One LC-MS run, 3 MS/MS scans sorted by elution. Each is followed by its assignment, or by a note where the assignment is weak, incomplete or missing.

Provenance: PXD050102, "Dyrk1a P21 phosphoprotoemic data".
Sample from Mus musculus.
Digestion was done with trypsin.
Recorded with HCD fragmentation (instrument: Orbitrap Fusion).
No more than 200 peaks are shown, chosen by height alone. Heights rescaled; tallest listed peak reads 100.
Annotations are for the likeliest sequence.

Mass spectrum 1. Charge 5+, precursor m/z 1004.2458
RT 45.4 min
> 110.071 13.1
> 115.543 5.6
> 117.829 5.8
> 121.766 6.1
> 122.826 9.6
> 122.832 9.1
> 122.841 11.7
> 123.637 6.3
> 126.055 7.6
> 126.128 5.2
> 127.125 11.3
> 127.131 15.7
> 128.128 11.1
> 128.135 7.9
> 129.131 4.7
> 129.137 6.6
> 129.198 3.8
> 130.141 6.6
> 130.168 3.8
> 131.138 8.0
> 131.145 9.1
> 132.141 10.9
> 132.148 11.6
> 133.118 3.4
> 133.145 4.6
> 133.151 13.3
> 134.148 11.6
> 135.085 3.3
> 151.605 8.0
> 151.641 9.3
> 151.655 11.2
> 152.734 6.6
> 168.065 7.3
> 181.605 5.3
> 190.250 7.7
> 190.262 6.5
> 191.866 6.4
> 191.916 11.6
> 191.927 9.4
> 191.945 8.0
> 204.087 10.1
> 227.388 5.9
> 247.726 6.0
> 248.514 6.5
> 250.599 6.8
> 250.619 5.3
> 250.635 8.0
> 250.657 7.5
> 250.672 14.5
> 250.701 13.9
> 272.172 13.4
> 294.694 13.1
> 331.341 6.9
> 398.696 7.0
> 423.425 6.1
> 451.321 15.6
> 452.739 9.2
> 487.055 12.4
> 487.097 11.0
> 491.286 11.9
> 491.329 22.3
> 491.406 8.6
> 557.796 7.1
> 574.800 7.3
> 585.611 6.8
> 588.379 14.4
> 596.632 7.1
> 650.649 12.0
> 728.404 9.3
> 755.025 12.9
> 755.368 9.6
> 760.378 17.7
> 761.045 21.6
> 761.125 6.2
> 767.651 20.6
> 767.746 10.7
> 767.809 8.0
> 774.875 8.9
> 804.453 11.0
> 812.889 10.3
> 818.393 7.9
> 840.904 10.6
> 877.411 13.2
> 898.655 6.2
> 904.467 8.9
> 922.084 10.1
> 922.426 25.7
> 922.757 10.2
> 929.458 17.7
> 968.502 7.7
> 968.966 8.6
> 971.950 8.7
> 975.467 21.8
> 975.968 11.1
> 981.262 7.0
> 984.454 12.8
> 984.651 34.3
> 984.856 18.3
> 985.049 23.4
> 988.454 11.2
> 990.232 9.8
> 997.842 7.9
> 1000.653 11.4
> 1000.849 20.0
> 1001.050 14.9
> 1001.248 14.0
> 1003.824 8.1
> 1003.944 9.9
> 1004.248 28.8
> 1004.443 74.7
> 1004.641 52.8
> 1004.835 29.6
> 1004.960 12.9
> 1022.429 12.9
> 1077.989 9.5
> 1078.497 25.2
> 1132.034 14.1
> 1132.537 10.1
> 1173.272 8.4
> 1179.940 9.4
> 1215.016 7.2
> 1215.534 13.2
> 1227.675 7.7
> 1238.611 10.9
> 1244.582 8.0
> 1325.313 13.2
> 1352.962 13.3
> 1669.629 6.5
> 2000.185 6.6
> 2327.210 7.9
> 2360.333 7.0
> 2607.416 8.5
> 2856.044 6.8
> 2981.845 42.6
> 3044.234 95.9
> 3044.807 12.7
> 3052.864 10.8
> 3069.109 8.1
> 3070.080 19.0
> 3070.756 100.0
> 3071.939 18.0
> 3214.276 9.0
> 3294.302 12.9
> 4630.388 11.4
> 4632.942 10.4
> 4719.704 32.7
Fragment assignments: 451.321 y1 +K(+304.21); 588.379 y2 +H; 294.694 y2++; 804.453 y4 +SE; 574.800 y7++ +SQE; 818.393 y11++; 971.950 y14++ +GSY; 1077.989 y16++ +PD; 968.502 b6; 760.378 b11++; 110.071 imm(H); 126.128 reporter; 127.125 reporter; 127.131 reporter; 128.128 reporter; 128.135 reporter; 129.131 reporter; 129.137 reporter; 130.141 reporter; 131.138 reporter; 131.145 reporter; 132.141 reporter; 132.148 reporter; 133.145 reporter; 133.151 reporter; 134.148 reporter; 1078.497 y16++ iso1
Candidate peptides:
1. (+304.21)-QSGLYDGQTHQTVTNC(+57.02)AQDRES(+79.97)PDGSYTEEQSQESEHK(+304.21) as its M+2 isotope (40%)
2. something unlisted (60%)

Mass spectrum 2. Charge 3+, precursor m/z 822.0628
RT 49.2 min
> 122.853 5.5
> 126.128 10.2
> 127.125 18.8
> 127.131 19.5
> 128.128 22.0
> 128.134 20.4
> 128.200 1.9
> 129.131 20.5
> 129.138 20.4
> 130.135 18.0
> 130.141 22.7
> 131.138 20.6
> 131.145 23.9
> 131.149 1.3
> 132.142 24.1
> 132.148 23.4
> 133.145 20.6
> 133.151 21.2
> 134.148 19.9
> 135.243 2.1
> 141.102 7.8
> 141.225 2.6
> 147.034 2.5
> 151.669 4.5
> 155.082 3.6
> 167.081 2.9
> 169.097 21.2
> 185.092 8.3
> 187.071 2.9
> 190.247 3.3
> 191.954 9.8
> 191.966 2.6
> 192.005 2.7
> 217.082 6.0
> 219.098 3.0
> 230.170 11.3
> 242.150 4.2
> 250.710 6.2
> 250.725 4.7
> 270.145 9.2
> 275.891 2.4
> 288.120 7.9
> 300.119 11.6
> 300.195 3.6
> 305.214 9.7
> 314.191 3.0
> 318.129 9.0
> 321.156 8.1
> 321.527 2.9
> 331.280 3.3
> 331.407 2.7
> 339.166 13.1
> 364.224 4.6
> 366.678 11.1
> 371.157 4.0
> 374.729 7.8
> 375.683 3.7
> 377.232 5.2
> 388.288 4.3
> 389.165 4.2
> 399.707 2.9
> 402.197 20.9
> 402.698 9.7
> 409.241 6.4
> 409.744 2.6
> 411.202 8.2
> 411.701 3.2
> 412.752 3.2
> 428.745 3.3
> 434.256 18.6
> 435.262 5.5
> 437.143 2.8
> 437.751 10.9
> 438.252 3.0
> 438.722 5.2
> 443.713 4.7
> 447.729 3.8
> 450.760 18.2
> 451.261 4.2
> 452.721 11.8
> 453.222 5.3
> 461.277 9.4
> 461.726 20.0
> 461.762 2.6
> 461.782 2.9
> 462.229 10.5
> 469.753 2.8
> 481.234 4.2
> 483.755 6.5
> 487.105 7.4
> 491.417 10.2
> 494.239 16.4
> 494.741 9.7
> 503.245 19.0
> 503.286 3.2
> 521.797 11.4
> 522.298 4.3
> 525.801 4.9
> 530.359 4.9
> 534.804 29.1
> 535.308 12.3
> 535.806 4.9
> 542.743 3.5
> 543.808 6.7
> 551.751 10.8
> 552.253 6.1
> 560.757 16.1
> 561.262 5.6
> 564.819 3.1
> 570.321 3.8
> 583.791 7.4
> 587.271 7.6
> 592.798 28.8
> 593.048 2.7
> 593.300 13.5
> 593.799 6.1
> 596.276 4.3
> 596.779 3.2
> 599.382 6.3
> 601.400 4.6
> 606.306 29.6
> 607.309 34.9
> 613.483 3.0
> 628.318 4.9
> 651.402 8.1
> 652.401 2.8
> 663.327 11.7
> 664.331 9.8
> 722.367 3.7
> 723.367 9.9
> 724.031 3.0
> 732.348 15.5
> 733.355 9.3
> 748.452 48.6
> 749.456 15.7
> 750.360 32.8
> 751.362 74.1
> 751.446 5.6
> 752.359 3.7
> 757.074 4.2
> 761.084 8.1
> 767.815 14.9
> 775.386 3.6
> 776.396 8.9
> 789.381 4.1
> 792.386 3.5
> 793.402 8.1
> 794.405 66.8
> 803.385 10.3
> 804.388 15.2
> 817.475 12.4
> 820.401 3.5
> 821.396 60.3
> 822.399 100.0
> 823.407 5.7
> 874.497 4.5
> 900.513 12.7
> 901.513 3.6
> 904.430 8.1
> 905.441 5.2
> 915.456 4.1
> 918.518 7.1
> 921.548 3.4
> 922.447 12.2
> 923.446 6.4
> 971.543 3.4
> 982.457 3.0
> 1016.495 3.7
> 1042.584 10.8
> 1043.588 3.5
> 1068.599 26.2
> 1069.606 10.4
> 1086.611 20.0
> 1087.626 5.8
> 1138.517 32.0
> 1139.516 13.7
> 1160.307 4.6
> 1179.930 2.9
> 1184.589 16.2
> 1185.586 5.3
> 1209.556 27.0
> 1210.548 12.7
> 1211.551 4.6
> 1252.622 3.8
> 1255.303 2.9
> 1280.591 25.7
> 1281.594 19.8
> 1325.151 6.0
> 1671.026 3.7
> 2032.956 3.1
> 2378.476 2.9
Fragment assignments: 219.098 y2 +AE; 651.402 y3 +K(+304.21); 748.452 y4 +P; 374.729 y4++; 915.456 y5 +S(+79.97); 1016.495 y6 +T; 1184.589 y8 +PA; 592.798 y8++; 628.318 y9++ +A; 434.256 b1 +(+304.21)-E; 606.306 b3 +GD; 663.327 b4 +G; 750.360 b5 +S; 922.447 b7 +AT; 1138.517 b9 +TD; 1209.556 b10 +A; 1280.591 b11 +A; 817.475 y5-H3PO4; 409.241 y5-H3PO4++; 918.518 y6-H3PO4; 1086.611 y8-H3PO4; 543.808 y8-H3PO4++; 583.791 y8-H2O++; 732.348 b5-H2O; 803.385 b6-H2O; 904.430 b7-H2O; 722.367 a5; 270.145 internal PAT; 288.120 internal TDA; 300.119 internal TTD-H2O; 318.129 internal TTD; 389.165 internal ATTD; 437.143 internal PATS(+79.97); 601.400 internal PK(+304.21)A; 305.214 whole tag; 126.128 reporter; 127.125 reporter; 127.131 reporter; 128.128 reporter; 128.134 reporter; 129.131 reporter; 129.138 reporter; 130.135 reporter; 130.141 reporter; 131.138 reporter; 131.145 reporter; 131.149 reporter; 132.142 reporter; 132.148 reporter; 133.145 reporter; 133.151 reporter; 134.148 reporter; 409.744 y5-H3PO4++ iso1; 435.262 b1 iso1; 593.300 y8++ iso1; 593.799 y8++ iso2; 652.401 y3 iso1; 664.331 b4 iso1; 733.355 b5-H2O iso1; 749.456 y4 iso1; 905.441 b7-H2O iso1; 923.446 b7 iso1; 1139.516 b9 iso1; 1185.586 y8 iso1; 1281.594 b11 iso1
Candidate peptides:
1. (+304.21)-EGDGSATTDAAPATS(+79.97)PK(+304.21)AE (99%)
Share of listed intensity explained: 44%
Cleavages seen: 13 of 18
Taxon: Mus musculus

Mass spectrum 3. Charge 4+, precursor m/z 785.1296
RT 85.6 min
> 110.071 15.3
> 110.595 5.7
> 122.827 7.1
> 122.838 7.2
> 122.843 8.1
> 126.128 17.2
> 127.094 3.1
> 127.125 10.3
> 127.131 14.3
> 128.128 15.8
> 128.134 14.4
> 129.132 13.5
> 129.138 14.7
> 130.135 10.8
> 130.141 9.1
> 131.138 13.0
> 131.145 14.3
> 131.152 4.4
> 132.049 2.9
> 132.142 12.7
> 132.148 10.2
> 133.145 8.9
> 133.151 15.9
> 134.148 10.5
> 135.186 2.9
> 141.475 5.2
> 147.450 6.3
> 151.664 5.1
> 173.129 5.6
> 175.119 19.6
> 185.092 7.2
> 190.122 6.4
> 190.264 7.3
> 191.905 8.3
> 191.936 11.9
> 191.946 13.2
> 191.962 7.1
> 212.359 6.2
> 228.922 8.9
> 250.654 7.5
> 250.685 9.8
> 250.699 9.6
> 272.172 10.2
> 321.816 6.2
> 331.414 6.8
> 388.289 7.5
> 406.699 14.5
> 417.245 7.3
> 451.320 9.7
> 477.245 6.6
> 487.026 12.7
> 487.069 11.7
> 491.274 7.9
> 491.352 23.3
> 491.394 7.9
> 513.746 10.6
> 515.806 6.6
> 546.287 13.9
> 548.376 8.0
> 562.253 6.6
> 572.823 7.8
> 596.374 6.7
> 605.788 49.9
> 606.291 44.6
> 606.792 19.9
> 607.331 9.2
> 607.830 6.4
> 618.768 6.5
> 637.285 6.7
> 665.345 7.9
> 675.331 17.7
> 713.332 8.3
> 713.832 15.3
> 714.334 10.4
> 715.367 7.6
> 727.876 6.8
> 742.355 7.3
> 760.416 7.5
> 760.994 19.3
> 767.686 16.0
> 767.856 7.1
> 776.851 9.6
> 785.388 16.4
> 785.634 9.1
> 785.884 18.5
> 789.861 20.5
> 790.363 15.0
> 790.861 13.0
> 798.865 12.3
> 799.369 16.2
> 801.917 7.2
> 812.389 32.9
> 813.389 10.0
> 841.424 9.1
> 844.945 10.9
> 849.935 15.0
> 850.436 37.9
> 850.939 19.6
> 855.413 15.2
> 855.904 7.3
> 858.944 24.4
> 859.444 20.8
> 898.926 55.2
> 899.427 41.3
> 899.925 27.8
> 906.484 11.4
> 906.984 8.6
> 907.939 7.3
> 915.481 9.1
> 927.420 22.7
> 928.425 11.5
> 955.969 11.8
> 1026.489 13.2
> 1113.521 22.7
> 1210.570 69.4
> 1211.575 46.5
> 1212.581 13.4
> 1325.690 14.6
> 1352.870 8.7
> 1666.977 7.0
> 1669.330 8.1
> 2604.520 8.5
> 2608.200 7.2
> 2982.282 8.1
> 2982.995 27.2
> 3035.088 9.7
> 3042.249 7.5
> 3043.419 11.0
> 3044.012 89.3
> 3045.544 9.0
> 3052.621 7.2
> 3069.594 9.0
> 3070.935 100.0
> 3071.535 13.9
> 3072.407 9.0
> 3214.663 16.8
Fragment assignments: 175.119 y1 +R; 417.245 y3 +LE; 546.287 y4 +E; 675.331 y5 +E; 812.389 y6 +H; 406.699 y6++; 927.420 y7 +D; 1026.489 y8 +V; 513.746 y8++; 1113.521 y9 +S; 1210.570 y10 +P; 605.788 y10++; 760.416 b5; 572.823 b8++ +LRD; 713.832 b10++ +S(+79.97)D; 907.939 b14++; 607.331 b9-H3PO4++; 715.367 b11-H3PO4++; 798.865 b12-H2O++; 855.413 b13-H2O++; 855.904 b13-NH3++; 858.944 b14-H3PO4++; 898.926 b14-H2O++; 915.481 b15-H3PO4++; 955.969 b15-NH3++; 110.071 imm(H); 126.128 reporter; 127.125 reporter; 127.131 reporter; 128.128 reporter; 128.134 reporter; 129.132 reporter; 129.138 reporter; 130.135 reporter; 130.141 reporter; 131.138 reporter; 131.145 reporter; 132.142 reporter; 132.148 reporter; 133.145 reporter; 133.151 reporter; 134.148 reporter; 606.291 y10++ iso1; 606.792 y10++ iso2; 607.830 b9-H3PO4++ iso1; 714.334 b10++ iso1; 799.369 b12-H2O++ iso1; 813.389 y6 iso1; 859.444 b14-H3PO4++ iso1; 899.427 b14-H2O++ iso1; 899.925 b14-H2O++ iso2; 928.425 y7 iso1; 1211.575 y10 iso1; 1212.581 y10 iso2
Candidate peptides:
1. (+304.21)-PSEAALRDS(+79.97)DTSISIPSVDHEELER (90%)
2. (+304.21)-PS(+79.97)EAALRDSDTSISIPSVDHEELER (10%)
The doubt is over which residue is modified.
Share of listed intensity explained: 50%
Cleavages seen: 13 of 24